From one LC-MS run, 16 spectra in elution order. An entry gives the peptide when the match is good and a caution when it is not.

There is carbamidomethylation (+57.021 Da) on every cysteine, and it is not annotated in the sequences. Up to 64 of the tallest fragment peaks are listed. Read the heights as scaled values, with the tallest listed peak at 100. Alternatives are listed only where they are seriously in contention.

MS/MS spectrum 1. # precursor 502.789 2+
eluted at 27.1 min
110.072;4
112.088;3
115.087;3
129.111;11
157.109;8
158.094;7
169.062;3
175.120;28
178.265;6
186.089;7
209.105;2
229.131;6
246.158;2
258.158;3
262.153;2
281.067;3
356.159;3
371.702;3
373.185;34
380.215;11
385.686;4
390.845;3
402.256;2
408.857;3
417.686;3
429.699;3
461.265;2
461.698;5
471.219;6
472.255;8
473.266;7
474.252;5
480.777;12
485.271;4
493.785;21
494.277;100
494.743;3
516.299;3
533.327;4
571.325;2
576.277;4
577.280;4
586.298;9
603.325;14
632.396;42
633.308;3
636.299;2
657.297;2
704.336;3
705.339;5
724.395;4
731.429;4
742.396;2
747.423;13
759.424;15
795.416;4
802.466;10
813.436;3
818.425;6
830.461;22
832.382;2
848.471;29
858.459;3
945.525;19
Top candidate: no confident match

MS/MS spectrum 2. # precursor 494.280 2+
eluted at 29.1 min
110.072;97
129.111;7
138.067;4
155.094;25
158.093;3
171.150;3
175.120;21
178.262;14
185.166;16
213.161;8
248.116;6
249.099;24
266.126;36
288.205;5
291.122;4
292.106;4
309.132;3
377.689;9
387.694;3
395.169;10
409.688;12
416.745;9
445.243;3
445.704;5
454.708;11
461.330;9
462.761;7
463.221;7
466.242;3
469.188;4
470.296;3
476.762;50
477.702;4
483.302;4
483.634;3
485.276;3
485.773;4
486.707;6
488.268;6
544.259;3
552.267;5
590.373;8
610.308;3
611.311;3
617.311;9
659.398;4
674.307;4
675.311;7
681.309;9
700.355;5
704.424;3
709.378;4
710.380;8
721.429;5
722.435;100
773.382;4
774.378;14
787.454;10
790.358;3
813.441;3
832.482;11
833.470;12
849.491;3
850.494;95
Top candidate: unidentified

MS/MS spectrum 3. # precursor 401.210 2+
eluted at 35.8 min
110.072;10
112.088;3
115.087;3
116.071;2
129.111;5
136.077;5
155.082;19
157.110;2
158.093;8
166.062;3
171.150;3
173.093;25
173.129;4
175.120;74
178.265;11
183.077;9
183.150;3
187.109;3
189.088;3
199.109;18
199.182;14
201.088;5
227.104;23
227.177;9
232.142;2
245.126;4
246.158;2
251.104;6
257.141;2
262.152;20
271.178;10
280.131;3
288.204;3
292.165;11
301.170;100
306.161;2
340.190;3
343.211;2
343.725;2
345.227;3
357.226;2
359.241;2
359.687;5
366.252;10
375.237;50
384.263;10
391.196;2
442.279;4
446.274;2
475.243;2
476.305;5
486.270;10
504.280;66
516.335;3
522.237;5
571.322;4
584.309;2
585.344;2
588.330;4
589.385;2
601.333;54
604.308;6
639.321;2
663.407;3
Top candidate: EAPELSR
Assignment confidence: 0.90
Mods: none | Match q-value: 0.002 | Source protein: Hypothetical conserved protein (RHE_CH02220, Q2K835)
Assignments: 112.09: R-NH3 immonium | 157.11: y1-H2O | 158.09: y1-NH3 | 173.09: a2 | 175.12: y1 | 183.08: b2-H2O | 199.11: int. PE-CO | 201.09: b2 | 227.10: int. PE | 245.13: y2-NH3 | 262.15: y2 | 280.13: b3-H2O | 292.17: y5-H2O++ | 301.17: y5++ | 340.19: int. PEL | 357.23: y3-H2O | 375.24: y3 | 486.27: y4-H2O | 504.28: y4 | 584.31: y5-NH3 | 601.33: y5

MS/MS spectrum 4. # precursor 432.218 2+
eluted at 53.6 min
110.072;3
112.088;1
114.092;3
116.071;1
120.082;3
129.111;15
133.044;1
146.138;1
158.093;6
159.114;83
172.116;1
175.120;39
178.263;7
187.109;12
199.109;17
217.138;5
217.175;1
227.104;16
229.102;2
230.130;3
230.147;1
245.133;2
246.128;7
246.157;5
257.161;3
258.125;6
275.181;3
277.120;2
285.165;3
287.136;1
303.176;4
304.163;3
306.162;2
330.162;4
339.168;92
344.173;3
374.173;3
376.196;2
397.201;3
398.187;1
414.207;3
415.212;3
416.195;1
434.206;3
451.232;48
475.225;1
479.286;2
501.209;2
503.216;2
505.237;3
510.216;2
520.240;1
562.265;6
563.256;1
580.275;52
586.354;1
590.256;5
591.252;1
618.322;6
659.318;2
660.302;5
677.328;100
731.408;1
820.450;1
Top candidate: SVPEFER
Assignment confidence: 0.90
Mods: none | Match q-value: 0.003 | Source protein: ADP/GDP-polyphosphate phosphotransferase (RHE_PC00203, Q2K1P7)
Assignments: 112.09: R-NH3 immonium | 120.08: F immonium | 158.09: y1-NH3 | 159.11: a2 | 175.12: y1 | 187.11: b2 | 199.11: int. PE-CO | 227.10: int. PE | 277.12: int. EF | 287.14: y2-NH3 | 304.16: y2 | 330.16: y5-H2O++ | 339.17: y5++ | 374.17: int. PEF | 434.21: y3-NH3 | 451.23: y3 | 503.22: int. PEFE | 562.27: y4-H2O | 580.28: y4 | 659.32: y5-H2O | 660.30: y5-NH3 | 677.33: y5

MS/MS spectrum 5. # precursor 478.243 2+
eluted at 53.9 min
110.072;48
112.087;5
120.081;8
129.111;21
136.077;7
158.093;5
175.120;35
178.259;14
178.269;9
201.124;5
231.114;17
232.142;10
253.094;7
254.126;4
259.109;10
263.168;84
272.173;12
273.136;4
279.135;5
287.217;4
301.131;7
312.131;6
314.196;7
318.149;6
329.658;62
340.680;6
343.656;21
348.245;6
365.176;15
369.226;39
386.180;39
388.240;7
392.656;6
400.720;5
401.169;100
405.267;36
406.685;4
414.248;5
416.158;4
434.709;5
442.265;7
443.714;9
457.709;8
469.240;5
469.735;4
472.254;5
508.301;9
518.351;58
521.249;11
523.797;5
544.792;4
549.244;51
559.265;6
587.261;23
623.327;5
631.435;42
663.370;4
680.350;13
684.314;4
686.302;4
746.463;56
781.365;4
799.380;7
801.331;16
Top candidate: unidentified

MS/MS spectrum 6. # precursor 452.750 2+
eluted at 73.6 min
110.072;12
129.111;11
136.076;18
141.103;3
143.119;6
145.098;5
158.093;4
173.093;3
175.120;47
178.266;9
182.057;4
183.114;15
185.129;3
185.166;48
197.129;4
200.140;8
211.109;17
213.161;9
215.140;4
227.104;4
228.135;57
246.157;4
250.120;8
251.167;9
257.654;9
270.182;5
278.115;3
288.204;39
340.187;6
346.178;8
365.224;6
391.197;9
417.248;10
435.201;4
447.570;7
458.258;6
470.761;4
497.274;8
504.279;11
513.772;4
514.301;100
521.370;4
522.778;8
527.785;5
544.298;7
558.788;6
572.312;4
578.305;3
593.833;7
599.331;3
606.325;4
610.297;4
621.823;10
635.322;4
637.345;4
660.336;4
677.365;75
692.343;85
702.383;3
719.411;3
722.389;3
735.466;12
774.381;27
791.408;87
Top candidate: INYPEIR
Assignment confidence: 0.90
Mods: none
Assignments: 136.08: Y immonium | 158.09: y1-NH3 | 175.12: y1 | 200.14: a2 | 211.11: b2-NH3 | 227.10: int. PE | 228.14: b2 | 250.12: int. NY-CO | 257.65: y4++ | 278.12: int. NY | 288.20: y2 | 340.19: int. PEI | 391.20: b3 | 417.25: y3 | 497.27: y4-NH3 | 514.30: y4 | 660.34: y5-NH3 | 677.37: y5 | 774.38: y6-NH3 | 791.41: y6

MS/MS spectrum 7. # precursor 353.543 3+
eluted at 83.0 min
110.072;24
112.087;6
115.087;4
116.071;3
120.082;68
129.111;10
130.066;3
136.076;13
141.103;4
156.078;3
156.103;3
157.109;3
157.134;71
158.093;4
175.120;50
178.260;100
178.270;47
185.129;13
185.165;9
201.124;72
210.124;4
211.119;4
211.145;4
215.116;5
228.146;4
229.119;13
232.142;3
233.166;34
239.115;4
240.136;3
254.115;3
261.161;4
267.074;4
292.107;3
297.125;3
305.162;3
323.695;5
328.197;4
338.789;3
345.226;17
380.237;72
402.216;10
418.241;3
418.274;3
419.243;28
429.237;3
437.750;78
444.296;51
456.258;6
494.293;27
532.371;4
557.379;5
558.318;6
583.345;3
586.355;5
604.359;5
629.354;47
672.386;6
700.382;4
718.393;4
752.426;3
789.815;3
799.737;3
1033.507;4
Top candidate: ALDIARPFR
Assignment confidence: 0.98
Mods: none | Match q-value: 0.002 | Source protein: Hypothetical conserved protein (RHE_CH01844, Q2K950)
Assignments: 112.09: R-NH3 immonium | 120.08: F immonium | 157.11: y1-H2O | 157.13: a2 | 158.09: y1-NH3 | 175.12: y1 | 185.13: b2 | 201.12: int. LD-CO | 210.12: y3++ | 228.15: int. AR | 229.12: int. LD | 305.16: y2-NH3 | 323.70: y5++ | 380.24: y6++ | 402.22: y3-NH3 | 419.24: y3 | 429.24: y7-NH3++ | 437.75: y7++ | 456.26: int. DIAR | 494.29: y8++ | 558.32: y4-NH3 | 629.35: y5-NH3

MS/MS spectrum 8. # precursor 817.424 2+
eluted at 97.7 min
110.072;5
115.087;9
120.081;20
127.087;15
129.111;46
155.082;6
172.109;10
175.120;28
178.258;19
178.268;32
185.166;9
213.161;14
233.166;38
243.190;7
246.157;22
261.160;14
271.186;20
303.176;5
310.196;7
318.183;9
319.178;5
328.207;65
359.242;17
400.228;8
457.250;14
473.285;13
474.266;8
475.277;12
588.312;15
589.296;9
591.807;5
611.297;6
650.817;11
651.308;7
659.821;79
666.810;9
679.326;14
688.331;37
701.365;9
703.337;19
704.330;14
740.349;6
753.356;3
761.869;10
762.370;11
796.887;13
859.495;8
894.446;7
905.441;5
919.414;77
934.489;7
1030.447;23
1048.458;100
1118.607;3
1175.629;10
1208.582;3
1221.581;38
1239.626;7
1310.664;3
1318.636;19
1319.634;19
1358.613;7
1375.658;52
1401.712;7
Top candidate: not identified

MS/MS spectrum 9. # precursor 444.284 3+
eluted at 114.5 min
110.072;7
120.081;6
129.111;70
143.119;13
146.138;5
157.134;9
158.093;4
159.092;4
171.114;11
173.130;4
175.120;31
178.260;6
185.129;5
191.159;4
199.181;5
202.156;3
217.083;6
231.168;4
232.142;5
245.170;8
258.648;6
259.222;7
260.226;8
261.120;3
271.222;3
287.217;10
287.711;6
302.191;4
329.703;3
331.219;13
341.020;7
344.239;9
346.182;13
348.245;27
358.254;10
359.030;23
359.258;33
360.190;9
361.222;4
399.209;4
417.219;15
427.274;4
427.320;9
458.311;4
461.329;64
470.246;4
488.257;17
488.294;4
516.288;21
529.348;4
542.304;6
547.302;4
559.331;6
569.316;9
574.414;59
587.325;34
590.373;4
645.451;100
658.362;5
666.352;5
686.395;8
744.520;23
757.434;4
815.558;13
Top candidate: unidentified

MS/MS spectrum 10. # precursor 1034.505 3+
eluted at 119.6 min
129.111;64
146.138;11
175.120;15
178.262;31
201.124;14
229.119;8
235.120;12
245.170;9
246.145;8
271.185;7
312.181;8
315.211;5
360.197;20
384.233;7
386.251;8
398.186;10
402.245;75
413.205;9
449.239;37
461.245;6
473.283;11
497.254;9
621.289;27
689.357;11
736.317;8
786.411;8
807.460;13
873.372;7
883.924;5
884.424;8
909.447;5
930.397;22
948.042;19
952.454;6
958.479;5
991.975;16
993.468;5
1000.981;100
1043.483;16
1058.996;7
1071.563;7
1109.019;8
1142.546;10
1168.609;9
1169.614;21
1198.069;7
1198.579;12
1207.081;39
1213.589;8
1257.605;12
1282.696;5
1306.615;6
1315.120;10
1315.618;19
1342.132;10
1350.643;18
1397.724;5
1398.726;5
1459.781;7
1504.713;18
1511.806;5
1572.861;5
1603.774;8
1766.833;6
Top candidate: none found

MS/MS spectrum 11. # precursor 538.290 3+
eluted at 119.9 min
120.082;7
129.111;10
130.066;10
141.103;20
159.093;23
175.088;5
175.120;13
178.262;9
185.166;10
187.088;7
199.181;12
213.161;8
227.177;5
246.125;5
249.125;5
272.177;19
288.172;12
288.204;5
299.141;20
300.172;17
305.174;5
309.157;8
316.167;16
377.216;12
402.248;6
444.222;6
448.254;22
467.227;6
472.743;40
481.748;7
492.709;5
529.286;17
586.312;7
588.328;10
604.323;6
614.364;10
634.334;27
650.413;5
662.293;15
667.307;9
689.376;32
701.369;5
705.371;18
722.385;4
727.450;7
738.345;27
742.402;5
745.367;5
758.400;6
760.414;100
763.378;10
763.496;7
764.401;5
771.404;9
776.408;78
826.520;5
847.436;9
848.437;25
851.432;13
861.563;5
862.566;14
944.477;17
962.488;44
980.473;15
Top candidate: no peptide assigned

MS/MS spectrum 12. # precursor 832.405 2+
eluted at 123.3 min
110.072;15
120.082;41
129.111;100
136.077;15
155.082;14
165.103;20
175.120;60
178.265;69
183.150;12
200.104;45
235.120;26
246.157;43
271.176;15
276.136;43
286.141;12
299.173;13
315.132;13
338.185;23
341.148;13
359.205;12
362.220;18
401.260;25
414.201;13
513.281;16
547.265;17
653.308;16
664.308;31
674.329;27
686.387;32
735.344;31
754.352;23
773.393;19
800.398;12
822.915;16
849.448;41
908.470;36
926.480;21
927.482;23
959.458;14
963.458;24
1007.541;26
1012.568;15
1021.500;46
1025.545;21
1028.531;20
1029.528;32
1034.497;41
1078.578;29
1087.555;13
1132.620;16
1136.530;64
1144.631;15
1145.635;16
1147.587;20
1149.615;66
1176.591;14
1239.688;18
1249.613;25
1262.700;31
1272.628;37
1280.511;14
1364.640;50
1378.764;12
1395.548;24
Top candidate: ETSAQIAYVAEYYR
Assignment confidence: 0.85
Mods: none | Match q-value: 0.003 | Source protein: Aldehyde dehydrogenase protein (dhaS, Q2K173)
Assignments: 136.08: Y immonium | 175.12: y1 | 338.19: y2 | 800.40: y6 | 963.46: y7 | 1034.50: y8 | 1147.59: y9

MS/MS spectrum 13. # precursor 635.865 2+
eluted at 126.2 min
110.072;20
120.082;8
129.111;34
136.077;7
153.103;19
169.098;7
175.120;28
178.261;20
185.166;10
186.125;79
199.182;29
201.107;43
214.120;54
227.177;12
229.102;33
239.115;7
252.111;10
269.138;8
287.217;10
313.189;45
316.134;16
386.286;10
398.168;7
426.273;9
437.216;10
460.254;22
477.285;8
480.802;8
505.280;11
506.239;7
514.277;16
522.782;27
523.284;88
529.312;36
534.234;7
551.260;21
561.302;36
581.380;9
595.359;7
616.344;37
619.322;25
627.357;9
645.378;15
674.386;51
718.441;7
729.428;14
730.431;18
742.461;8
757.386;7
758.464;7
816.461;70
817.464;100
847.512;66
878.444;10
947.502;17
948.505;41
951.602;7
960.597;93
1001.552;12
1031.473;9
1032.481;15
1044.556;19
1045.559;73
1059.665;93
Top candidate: LLPMSLSPASVR
Assignment confidence: 0.99
Mods: none | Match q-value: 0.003 | Source protein: Heat-inducible transcription repressor HrcA (hrcA, B3PZA3)
Assignments: 175.12: y1 | 199.18: a2 | 227.18: b2 | 522.78: y10++ | 529.31: y5 | 616.34: y6 | 627.36: prec-NH3++ | 729.43: y7 | 816.46: y8 | 947.50: y9 | 1044.56: y10

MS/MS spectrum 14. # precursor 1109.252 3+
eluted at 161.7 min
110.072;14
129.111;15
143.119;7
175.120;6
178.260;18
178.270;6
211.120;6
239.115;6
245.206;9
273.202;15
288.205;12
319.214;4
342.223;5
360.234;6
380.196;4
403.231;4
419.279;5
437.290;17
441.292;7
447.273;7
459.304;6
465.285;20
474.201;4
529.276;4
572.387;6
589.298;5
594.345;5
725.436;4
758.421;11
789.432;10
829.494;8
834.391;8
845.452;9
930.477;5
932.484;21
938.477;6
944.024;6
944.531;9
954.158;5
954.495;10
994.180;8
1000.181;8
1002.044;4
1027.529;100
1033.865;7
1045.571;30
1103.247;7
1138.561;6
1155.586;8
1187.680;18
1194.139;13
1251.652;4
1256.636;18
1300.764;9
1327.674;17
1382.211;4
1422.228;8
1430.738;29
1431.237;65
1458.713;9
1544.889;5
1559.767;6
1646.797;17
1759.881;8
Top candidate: IITHPNFNGNTLDNDIM(+15.99)LIKLSSPATLNSR
Assignment confidence: 0.60
Assignments: 110.07: H immonium | 175.12: y1 | 437.29: a4 | 447.27: b4-H2O | 465.29: b4 | 758.42: y7 | 845.45: y8 | 932.48: y9 | 1000.18: y27+++ | 1033.87: y28+++ | 1045.57: y10 | 1103.25: prec-H2O+++ | 1422.23: y26-H2O++ | 1431.24: y26++

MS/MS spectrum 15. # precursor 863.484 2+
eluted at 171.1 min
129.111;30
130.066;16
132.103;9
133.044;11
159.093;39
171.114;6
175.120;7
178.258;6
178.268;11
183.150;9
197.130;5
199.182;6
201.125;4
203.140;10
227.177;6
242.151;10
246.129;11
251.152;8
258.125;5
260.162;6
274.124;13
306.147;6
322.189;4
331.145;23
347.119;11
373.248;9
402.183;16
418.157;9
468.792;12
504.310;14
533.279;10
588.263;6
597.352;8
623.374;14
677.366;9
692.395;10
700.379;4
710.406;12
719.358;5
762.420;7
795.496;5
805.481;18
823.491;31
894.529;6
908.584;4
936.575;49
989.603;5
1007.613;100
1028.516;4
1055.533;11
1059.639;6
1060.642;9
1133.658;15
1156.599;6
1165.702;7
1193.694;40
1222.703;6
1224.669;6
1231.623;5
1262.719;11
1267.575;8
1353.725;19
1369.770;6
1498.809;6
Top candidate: none found

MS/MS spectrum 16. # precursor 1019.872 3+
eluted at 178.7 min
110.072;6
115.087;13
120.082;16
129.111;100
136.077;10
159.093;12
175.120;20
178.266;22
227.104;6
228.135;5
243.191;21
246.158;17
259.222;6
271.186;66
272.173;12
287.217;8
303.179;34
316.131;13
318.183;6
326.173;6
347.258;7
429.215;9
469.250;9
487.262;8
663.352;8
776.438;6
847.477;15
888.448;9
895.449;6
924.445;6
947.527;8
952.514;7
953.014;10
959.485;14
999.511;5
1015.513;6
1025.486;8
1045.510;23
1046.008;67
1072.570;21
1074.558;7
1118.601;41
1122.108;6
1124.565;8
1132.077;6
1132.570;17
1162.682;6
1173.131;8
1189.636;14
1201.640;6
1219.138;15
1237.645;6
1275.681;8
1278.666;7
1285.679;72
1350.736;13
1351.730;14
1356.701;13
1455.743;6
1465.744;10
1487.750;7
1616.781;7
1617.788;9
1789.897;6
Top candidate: no peptide assigned

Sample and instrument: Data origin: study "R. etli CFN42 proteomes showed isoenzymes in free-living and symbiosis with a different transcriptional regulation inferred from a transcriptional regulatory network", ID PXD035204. The sample material stems from Rhizobium etli CFN 42. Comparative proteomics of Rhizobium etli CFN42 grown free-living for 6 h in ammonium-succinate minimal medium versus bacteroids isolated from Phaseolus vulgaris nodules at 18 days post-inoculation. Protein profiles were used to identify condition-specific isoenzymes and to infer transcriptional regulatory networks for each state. Conditions of this sample: strain: CFN42; material: bacteroids from root nodules; setting: symbiosis with Phaseolus vulgaris; time: 18 days post-inoculation. Digestion: trypsin. Tandem mass spectra were obtained on LTQ by means of HCD fragmentation.